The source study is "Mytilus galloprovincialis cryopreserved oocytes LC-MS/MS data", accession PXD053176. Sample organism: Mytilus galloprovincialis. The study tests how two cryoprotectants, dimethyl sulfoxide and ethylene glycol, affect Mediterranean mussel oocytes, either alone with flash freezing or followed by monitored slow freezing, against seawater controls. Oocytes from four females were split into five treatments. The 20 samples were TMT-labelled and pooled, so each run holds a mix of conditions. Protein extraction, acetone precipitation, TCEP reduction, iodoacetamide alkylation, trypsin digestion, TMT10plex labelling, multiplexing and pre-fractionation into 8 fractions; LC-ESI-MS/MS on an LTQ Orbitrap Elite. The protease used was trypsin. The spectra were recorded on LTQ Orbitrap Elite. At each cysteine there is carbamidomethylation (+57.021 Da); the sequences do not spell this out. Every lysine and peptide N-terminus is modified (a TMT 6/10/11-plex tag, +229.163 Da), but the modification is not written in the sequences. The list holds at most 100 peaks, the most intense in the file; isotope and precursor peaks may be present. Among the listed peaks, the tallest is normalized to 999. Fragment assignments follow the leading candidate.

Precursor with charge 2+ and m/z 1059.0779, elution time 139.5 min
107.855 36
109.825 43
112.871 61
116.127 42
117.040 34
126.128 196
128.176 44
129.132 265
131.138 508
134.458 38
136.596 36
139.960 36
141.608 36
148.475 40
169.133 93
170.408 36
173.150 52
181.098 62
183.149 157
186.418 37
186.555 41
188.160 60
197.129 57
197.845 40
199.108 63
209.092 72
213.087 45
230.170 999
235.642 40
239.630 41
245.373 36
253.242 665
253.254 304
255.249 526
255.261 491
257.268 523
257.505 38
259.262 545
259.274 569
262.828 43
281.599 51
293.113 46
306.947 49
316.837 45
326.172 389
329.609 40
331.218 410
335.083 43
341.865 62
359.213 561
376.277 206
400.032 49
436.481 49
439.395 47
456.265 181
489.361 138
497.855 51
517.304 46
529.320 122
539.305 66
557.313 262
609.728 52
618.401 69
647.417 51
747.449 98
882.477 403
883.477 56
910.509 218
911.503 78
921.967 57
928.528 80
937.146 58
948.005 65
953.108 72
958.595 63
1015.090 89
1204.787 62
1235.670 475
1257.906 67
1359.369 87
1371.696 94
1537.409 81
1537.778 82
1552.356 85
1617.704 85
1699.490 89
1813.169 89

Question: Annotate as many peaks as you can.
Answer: 376.277 y1 +K; 489.361 y2 +L; 618.401 y3 +E; 747.449 y4 +E; 910.509 y5 +Y; 1235.670 y8 +PVE; 359.213 b1 +E; 456.265 b2 +P; 557.313 b3 +T; 882.477 b6 +PID; 539.305 b3-H2O; 331.218 a1; 529.320 a3; 326.172 int(PID); 230.170 tag ion; 126.128 reporter ion; 129.132 reporter ion; 131.138 reporter ion; 883.477 b6 isotope

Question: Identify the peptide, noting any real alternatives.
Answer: EPTPIDPVEYEELK
How sure: firm
Lower-ranked matches: none

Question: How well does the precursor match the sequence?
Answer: Calculation gives m/z 1059.0746, hence an error of +3.2 ppm.